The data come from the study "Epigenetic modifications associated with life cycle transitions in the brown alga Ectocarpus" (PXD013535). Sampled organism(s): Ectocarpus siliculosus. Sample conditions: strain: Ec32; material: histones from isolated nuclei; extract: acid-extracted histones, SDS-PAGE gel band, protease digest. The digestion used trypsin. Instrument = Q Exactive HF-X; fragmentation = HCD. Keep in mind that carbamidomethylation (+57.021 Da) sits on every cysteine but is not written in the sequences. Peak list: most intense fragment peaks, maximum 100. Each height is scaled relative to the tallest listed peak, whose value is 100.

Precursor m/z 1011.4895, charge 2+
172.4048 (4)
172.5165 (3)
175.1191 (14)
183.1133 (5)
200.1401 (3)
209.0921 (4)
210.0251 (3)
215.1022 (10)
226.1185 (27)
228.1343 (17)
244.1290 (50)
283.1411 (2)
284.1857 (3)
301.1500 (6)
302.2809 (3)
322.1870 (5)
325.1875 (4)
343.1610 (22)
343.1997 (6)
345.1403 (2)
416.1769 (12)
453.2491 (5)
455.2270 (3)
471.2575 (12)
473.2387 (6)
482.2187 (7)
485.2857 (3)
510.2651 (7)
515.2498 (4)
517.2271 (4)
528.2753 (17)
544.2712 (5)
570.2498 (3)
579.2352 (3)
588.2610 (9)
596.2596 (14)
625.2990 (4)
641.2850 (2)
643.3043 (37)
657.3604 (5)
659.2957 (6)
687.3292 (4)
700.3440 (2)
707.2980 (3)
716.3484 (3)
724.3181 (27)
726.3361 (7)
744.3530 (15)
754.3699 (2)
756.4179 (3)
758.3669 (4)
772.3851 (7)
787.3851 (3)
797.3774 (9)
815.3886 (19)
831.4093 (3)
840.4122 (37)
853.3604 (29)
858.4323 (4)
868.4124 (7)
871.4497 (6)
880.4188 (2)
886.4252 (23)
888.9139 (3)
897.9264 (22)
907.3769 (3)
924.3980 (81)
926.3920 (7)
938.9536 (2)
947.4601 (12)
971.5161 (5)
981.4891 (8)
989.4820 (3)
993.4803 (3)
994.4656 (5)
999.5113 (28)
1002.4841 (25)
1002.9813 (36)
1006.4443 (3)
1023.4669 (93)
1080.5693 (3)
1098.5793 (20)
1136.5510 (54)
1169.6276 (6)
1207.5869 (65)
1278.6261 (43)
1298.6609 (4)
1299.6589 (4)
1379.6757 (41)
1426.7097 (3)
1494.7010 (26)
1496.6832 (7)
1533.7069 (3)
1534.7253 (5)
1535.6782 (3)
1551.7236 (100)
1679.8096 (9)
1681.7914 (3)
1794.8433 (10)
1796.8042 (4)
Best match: GAVDKGDTAAIVAEQNCFR, 99%
PTMs: only the fixed ones
Molecular formula: C84H136N26O30S
Monoisotopic mass: 2020.9636 Da
Precursor mass error: +0.4 ppm
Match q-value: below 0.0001
Source protein: Imm downregulated 23 (Esi_0085_0010, D7G7Q2)
Location: 94-112
Precursor neutral mass: 2020.964 Da
Assigned peaks:
* 175.12 = y1
* 200.14 = a3
* 215.10 = internal VD
* 228.13 = b3
* 244.13 = internal DK
* 301.15 = internal DKG
* 322.19 = y2
* 343.16 = b4
* 343.20 = internal VDK
* 345.14 = internal GDTA
* 416.18 = internal DKGD
* 453.25 = b5-H2O
* 471.26 = b5
* 482.22 = y3
* 510.27 = b6-H2O
* 528.28 = b6
* 579.24 = y4-NH3
* 596.26 = y4
* 625.30 = b7-H2O
* 643.30 = b7
* 707.30 = y5-NH3
* 724.32 = y5
* 726.34 = b8-H2O
* 744.35 = b8
* 797.38 = b9-H2O
* 815.39 = b9
* 831.41 = y15-H2O++
* 840.41 = y15++
* 853.36 = y6
* 858.43 = a10
* 868.41 = b10-H2O
* 886.43 = b10
* 888.91 = y16-H2O++
* 897.93 = y16++
* 907.38 = y7-NH3
* 924.40 = y7
* 938.95 = y17-NH3++
* 947.46 = y17++
* 971.52 = a11
* 999.51 = b11
* 1002.48 = p-H2O++
* 1002.98 = p-NH3++
* 1006.44 = y8-NH3
* 1023.47 = y8
* 1080.57 = b12-H2O
* 1098.58 = b12
* 1136.55 = y9
* 1207.59 = y10
* 1278.63 = y11
* 1298.66 = b14
* 1299.66 = b14 M+1
* 1379.68 = y12
* 1426.71 = b15
* 1494.70 = y13
* 1533.71 = y14-H2O
* 1551.72 = y14
* 1679.81 = y15
* 1794.84 = y16